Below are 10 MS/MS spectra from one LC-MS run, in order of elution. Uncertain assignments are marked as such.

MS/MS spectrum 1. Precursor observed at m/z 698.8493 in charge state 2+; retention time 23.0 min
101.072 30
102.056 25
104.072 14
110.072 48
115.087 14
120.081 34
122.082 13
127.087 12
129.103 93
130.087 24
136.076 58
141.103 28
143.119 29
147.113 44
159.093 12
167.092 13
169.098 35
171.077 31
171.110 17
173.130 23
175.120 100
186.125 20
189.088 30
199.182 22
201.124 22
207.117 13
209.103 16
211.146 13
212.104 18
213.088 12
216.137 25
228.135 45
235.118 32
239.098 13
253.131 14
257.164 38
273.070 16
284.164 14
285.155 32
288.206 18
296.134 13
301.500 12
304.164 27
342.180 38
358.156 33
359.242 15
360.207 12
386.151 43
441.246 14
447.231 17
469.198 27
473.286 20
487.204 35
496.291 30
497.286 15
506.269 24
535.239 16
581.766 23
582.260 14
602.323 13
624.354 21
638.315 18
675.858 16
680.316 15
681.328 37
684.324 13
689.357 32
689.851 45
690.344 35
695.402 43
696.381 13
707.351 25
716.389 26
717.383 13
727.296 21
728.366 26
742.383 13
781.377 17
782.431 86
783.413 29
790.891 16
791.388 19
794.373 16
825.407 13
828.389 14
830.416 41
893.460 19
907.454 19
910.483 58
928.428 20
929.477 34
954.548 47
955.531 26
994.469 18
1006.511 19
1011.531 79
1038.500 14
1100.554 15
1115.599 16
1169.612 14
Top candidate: [Formyl]-EDITQSAQHALR
Estimated confidence: 90%
Matched peaks: immonium Q at 101.072, immonium E at 102.056, immonium H at 110.072, y1 at 175.120, b2 at 273.070, y2 at 288.206, a3 at 358.156, y3 at 359.242, b3 at 386.151, y8-17^2 at 447.231, b4-18 at 469.198, b4 at 487.204, y4 at 496.291, y9^2 at 506.269, y5 at 624.354, parent-18^2 at 689.851, parent-17^2 at 690.344, y6 at 695.402, y7 at 782.431, y8-17 at 893.460, y8 at 910.483, y9 at 1011.531

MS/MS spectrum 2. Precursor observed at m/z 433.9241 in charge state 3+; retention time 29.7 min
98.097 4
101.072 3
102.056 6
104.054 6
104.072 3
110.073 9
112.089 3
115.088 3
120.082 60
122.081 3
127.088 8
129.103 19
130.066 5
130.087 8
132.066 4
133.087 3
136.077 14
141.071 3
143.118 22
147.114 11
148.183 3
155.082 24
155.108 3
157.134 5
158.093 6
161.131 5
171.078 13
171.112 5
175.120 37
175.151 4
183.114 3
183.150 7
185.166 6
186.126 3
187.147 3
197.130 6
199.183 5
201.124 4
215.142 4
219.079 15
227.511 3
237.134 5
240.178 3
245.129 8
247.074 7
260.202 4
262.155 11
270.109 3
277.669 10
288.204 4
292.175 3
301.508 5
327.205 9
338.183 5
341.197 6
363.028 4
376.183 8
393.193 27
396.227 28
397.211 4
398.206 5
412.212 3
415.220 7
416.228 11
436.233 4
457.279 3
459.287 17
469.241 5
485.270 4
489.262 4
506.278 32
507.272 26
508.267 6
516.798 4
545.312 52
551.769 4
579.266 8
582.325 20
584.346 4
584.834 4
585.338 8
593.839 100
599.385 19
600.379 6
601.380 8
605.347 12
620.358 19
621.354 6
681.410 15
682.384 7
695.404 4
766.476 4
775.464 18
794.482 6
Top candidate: LPGDK[Methyl]GLVLMSR
Estimated confidence: 85%
Runners-up: LPGD[Methyl]KGLVLMSR (prob. 5%)
The site of the modification is ambiguous.
Matched peaks for the leading candidate: immonium M at 104.054, y1-17 at 158.093, y1 at 175.120, a2 at 183.150, y2-17 at 245.129, y2 at 262.155, internal PGD at 270.109, y3 at 393.193, y11^3 at 396.227, y8^2 at 459.287, internal PGDK[Methyl]G at 469.241, y4 at 506.278, y9^2 at 516.798, y10^2 at 545.312, b6 at 582.325, y11-18^2 at 584.834, y11^2 at 593.839, y5 at 605.347, b7 at 695.404, y7 at 775.464, b8 at 794.482

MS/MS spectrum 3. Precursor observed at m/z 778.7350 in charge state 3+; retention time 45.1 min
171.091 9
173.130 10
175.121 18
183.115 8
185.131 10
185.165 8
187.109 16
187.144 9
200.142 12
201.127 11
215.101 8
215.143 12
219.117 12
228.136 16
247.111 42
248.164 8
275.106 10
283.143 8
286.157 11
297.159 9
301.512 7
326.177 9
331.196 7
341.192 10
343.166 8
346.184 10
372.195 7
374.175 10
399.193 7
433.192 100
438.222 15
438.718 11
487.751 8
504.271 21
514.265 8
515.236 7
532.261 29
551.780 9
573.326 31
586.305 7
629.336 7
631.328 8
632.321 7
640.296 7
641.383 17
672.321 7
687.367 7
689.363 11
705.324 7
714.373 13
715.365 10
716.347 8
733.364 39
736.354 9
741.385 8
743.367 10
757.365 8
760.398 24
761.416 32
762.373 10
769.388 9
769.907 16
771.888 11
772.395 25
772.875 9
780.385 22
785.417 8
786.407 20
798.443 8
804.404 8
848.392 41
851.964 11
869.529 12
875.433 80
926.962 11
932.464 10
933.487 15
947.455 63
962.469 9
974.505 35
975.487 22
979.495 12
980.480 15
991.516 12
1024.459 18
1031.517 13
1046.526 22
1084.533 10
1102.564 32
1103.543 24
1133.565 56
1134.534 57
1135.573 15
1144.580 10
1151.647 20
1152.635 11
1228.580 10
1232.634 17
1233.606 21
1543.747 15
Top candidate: GLK[Methyl]DNFADVQVSVVDC[Carbamidomethyl]PDLTK
Estimated confidence: 60%
Runners-up: GLKD[Methyl]NFADVQVSVVDC[Carbamidomethyl]PDLTK (prob. 15%); none of these (prob. 25%)
The site of the modification is ambiguous.
Matched peaks for the leading candidate: y2 at 248.164, internal PDL at 326.177, internal DVQ at 343.166, b7-17^2 at 372.195, b8^2 at 438.222, b9^2 at 487.751, b10^2 at 551.780, y5 at 573.326, y12-17^2 at 672.321, b6 at 689.363, y6-18 at 715.365, y6-17 at 716.347, y6 at 733.364, b7-17 at 743.367, b7 at 760.398, y7 at 848.392, b8 at 875.433, y8 at 947.455, b9 at 974.505, y9 at 1046.526, b10-18 at 1084.533, b10 at 1102.564, y10 at 1133.565, y11 at 1232.634

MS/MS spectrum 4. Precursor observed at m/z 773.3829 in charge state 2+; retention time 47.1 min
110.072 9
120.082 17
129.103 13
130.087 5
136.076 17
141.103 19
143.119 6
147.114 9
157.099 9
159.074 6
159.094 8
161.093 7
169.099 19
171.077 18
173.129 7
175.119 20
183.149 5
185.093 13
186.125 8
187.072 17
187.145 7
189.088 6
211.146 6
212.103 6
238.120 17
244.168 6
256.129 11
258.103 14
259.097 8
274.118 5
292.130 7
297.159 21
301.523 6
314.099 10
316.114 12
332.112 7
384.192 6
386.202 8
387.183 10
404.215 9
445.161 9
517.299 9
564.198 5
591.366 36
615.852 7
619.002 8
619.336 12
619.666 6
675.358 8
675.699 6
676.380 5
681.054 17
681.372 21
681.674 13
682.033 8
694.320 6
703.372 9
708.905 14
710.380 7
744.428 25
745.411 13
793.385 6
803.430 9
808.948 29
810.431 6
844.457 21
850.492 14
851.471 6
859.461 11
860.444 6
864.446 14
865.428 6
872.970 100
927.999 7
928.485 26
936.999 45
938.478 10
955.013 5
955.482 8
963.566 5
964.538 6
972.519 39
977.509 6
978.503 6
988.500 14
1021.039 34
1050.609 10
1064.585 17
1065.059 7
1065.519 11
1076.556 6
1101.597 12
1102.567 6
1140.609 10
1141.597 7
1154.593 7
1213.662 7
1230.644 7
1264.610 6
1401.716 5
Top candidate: DAEELEK[Formyl]WIQEK
Estimated confidence: 40%
Runners-up: none of these (prob. 60%)
Matched peaks: y1-18 at 129.103, y1-17 at 130.087, y1 at 147.114, a2 at 159.074, immonium W at 159.094, b2 at 187.072, b3 at 316.114, y3-18 at 386.202, y3-17 at 387.183, y3 at 404.215, b4 at 445.161, y4 at 517.299, y5 at 703.372, y6 at 859.461, y7 at 988.500, y8 at 1101.597, y9 at 1230.644

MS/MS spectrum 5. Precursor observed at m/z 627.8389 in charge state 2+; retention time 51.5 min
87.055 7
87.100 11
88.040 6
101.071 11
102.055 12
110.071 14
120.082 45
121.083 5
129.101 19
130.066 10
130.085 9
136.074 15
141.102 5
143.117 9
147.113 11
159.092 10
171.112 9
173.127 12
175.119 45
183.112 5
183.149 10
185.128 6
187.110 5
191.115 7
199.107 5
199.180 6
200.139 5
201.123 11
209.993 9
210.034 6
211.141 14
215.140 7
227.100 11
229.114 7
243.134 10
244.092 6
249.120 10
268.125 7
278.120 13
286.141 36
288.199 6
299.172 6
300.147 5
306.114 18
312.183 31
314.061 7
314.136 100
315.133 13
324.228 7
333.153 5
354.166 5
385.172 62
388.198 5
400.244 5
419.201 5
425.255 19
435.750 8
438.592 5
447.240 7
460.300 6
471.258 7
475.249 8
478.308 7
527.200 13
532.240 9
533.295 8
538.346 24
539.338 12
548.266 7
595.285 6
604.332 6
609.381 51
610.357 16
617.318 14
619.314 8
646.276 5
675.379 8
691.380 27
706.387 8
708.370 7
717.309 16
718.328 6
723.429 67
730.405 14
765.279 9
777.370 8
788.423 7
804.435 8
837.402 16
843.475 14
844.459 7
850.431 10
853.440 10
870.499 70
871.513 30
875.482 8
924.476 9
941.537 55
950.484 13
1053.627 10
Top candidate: [Formyl]-DGLAFNALIHR
Estimated confidence: 90%
Matched peaks: immonium N at 87.055, immonium D at 88.040, immonium H at 110.071, immonium F at 120.082, immonium F isotope at 121.083, internal GL-28 at 143.117, internal GL at 171.112, y1 at 175.119, internal LA at 185.128, a3 at 286.141, internal NAL at 299.172, y2 at 312.183, b3 at 314.136, b4 at 385.172, y3 at 425.255, y7^2 at 435.750, b5 at 532.240, y4 at 538.346, y5 at 609.381, parent-17^2 at 619.314, b6 at 646.276, y6-17 at 706.387, b7 at 717.309, y6 at 723.429, y7 at 870.499, y8 at 941.537

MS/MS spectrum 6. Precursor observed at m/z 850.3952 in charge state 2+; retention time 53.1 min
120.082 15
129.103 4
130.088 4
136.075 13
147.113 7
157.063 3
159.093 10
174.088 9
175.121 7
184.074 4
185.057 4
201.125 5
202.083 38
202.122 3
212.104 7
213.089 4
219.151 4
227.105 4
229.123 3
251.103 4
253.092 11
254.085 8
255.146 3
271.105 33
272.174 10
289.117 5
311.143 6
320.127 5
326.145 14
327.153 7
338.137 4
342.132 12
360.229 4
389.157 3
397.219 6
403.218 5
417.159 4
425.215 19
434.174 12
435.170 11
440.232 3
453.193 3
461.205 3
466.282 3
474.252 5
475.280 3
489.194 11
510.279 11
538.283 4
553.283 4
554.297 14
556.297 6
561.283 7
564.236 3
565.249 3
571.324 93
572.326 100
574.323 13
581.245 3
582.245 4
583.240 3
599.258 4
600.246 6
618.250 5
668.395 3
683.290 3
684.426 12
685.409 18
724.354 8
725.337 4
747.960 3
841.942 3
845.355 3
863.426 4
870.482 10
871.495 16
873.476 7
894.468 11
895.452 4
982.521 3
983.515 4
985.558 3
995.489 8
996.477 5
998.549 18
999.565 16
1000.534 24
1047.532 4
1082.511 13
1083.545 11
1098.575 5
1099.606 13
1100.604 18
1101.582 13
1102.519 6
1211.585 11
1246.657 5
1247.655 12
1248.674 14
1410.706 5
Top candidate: [Formyl]-TPDFESTGLYSAMPR
Estimated confidence: 85%
Runners-up: none of these (prob. 15%)
Matched peaks: immonium F at 120.082, immonium Y at 136.075, y1 at 175.121, b2 at 227.105, y2-17 at 255.146, y2 at 272.174, b3 at 342.132, y3 at 403.218, a4 at 461.205, y4 at 474.252, b4 at 489.194, y5 at 561.283, b5-18 at 600.246, b5 at 618.250, y6 at 724.354, b8-18 at 845.355, y8 at 894.468, y9 at 995.489, y10 at 1082.511, y11 at 1211.585

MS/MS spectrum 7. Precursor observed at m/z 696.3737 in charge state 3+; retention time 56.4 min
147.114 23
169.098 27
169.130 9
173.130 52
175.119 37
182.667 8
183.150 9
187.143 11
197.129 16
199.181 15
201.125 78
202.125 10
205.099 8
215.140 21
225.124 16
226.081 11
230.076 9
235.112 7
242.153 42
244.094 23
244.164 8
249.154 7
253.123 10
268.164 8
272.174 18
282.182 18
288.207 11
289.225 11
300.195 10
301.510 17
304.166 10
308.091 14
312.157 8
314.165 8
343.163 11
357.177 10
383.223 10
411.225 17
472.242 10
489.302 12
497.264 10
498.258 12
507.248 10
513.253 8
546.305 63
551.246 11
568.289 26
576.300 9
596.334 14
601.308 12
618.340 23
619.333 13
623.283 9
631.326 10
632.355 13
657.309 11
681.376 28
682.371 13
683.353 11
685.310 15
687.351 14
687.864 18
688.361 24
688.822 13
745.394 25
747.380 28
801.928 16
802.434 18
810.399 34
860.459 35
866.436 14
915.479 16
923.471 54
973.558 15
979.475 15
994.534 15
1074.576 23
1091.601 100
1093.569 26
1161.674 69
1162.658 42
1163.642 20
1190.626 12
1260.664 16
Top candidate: LQNELDNVSTLLEEAEK[Methyl]K
Estimated confidence: 85%
Runners-up: none of these (prob. 15%)
Matched peaks: y1 at 147.114, y3-17^2 at 201.125, b2-17 at 225.124, b2 at 242.153, y2 at 289.225, internal LDN at 343.163, internal NEL at 357.177, internal EAEK[Methyl] at 472.242, y4 at 489.302, y5-17 at 601.308, y5 at 618.340, y13^2 at 745.394, y6 at 747.380, y14^2 at 801.928, y14^2 isotope at 802.434, y7 at 860.459, y16^2 at 923.471, y8 at 973.558

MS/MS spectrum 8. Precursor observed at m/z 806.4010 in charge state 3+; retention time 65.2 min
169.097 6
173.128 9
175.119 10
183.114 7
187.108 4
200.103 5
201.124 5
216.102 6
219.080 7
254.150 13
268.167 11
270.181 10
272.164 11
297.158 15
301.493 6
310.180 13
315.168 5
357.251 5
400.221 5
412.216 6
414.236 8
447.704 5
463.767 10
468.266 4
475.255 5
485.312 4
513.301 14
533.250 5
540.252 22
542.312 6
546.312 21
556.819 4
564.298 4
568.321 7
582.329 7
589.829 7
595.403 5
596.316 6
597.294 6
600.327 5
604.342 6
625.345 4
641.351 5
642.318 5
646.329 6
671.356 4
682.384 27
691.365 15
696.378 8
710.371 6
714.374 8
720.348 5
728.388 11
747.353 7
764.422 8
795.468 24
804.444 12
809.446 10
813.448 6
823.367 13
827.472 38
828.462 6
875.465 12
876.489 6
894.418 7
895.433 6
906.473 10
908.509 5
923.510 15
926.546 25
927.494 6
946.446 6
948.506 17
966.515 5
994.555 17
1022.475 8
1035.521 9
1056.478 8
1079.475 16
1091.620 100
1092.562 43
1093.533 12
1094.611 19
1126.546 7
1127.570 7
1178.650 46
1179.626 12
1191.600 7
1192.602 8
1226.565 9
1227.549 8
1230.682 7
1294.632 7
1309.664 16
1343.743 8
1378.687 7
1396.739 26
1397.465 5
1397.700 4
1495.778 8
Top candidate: [Formyl]-FLHNPDAAQGFVGC[Carbamidomethyl]ALSSTIQR
Estimated confidence: 55%
Runners-up: none of these (prob. 45%)
Matched peaks: y1 at 175.119, b8^2 at 447.704, b4 at 540.252, y11^2 at 596.316, y5 at 604.342, y6 at 691.365, y7 at 804.444, b7 at 823.367, b8 at 894.418, b9 at 1022.475, y9 at 1035.521, b10 at 1079.475, y10 at 1092.562, y11 at 1191.600, y11 isotope at 1192.602, b11 at 1226.565, y13-17 at 1378.687

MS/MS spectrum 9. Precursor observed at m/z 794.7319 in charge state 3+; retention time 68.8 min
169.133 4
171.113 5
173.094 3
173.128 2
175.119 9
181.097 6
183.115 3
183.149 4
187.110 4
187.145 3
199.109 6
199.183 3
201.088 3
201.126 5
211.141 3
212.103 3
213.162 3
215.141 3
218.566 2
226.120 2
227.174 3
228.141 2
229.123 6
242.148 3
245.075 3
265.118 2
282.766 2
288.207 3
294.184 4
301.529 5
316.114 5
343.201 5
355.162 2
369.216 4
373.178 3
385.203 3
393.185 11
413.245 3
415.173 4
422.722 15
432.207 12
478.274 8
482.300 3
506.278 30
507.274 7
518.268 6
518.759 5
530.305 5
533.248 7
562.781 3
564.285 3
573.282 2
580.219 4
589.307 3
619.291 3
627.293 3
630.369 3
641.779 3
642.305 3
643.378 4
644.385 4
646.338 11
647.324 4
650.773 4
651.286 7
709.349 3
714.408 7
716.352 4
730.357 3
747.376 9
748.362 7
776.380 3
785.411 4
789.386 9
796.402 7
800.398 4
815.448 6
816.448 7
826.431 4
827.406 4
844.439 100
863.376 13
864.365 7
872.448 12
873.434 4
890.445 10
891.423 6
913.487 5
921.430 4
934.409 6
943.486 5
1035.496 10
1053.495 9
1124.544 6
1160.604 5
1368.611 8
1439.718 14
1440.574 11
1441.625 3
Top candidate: [Formyl]-HLGGIPWTYAEDAVPTLTPC[Carbamidomethyl]R
Estimated confidence: 75%
Runners-up: none of these (prob. 25%)
Matched peaks: internal LG at 171.113, y1 at 175.119, internal IP-28 at 183.149, internal AE at 201.088, internal IP at 211.141, internal ED at 245.075, internal TY at 265.118, internal AED at 316.114, b4 at 393.185, y3-17 at 415.173, y7^2 at 422.722, y3 at 432.207, a5 at 478.274, b5 at 506.278, y4 at 533.248, b10^2 at 562.781, b11^2 at 627.293, y5 at 646.338, y6-17 at 730.357, y6 at 747.376, b7 at 789.386, y7-18 at 826.431, y7-17 at 827.406, y7 at 844.439, b8-18 at 872.448, b8 at 890.445, y8 at 943.486, b9-18 at 1035.496, b9 at 1053.495, b10 at 1124.544, b12 at 1368.611

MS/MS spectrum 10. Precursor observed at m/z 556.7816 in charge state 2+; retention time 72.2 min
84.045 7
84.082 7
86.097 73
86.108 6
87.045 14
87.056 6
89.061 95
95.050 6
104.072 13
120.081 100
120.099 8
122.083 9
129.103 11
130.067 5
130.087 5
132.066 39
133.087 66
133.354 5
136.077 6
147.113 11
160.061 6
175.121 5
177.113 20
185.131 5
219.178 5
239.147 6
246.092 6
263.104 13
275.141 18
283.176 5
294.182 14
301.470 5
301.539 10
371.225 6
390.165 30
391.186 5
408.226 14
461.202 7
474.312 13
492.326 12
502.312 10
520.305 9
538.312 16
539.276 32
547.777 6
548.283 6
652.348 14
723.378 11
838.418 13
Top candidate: [Formyl]-VFDAIMNFK
Estimated confidence: 85%
Runners-up: none of these (prob. 15%)
Matched peaks: immonium K-17 at 84.082, immonium L/I at 86.097, immonium N at 87.056, immonium F at 120.081, y1-18 at 129.103, y1-17 at 130.087, y1 at 147.113, b2 at 275.141, y2 at 294.182, b3 at 390.165, y3 at 408.226, b4 at 461.202, parent-18^2 at 547.777, parent-18^2 isotope at 548.283, y5 at 652.348, y6 at 723.378, y7 at 838.418

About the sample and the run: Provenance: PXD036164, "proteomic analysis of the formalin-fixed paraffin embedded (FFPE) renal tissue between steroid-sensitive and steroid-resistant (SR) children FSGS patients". The sample was prepared from Homo sapiens. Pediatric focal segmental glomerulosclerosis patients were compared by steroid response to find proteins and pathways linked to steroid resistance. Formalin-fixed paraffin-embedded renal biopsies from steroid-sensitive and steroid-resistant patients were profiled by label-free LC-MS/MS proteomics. FFPE sections deparaffinized (xylene, ethanol series), lysed/reduced/alkylated at 99°C, trypsin digested, C18 desalted; EASY-nLC 1200 C18 75 min gradient on Q Exactive HF-X, DDA, HCD. Enzymatic digestion was performed using trypsin. These are HCD spectra.